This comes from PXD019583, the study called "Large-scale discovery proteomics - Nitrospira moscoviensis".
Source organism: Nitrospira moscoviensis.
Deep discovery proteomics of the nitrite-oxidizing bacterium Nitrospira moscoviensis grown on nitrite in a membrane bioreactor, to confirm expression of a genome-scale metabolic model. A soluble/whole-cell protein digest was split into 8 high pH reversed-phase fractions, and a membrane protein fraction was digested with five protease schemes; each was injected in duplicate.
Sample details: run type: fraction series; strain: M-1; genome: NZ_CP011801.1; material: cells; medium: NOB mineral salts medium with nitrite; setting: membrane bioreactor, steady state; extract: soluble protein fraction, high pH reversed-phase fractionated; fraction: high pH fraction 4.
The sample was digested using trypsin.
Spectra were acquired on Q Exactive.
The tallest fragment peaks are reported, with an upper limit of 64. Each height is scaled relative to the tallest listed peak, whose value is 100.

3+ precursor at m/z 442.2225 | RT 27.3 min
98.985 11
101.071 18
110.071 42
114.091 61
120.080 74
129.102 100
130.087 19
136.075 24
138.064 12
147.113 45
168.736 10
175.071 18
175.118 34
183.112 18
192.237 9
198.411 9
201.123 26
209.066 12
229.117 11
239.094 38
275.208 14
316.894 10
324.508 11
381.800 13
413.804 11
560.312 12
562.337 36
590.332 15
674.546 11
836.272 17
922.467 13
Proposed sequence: LDSSSC(cam)IGMVKK
Reliability: 90%
Modifications: carbamidomethylation on C6; Elemental formula: C54H97N15O19S2; Calculated monoisotopic mass: 1323.6527 Da; Error: -5.3 ppm; Backbone bonds with an ion: 4 of 11; Protein match: Phosphoribosylglycinamide formyltransferase (purN, A0A0K2G999)
Ion assignments: {"y(1) +K": 147.11, "y(2) +K": 275.21, "y(5) +GMV": 562.34, "b(2) +LD": 229.12, "y(1)-H2O": 129.10, "y(1)-NH3": 130.09, "a(2)": 201.12}